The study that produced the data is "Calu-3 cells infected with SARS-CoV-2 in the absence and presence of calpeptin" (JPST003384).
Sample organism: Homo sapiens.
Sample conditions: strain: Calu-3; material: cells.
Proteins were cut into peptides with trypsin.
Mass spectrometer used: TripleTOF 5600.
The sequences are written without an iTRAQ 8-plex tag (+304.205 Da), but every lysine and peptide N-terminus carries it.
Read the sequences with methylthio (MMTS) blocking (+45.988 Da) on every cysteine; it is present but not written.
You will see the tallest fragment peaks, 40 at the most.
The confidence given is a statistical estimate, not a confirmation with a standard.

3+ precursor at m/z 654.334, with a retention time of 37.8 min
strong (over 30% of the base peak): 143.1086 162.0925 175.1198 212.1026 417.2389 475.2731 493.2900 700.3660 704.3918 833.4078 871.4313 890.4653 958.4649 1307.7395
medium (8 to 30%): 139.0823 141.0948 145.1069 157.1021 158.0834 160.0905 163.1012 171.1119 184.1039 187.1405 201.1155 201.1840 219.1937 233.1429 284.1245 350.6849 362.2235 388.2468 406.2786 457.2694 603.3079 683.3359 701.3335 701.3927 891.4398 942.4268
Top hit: TSPNEGLSGNPADLER, 99%
Elemental formula: C74[13C]7H133N24[15N]O31 | Explained intensity: 51% | Cleavages seen: 9 of 15 | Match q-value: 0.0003 | Protein: Plasma membrane calcium-transporting ATPase 1 (ATP2B1, P20020) | Residues: 65-80 | Organism: Homo sapiens | Neutral mass: 1959.980 Da | Order not shown by the fragments: T1-S2, P3-N4, E5-G6, G9-N10, A12-D13, L14-E15
Fragment annotation:
ion	m/z
y6	700.3660
b2	493.2900
y1	175.1198
y9	958.4649
y8	871.4313
b6	890.4653
b4	704.3918
y3	417.2389
int(PN)	212.1026
int(PAD)	284.1245
y5	603.3079
y6++	350.6849
y6-NH3	683.3359
int(GL)	171.1119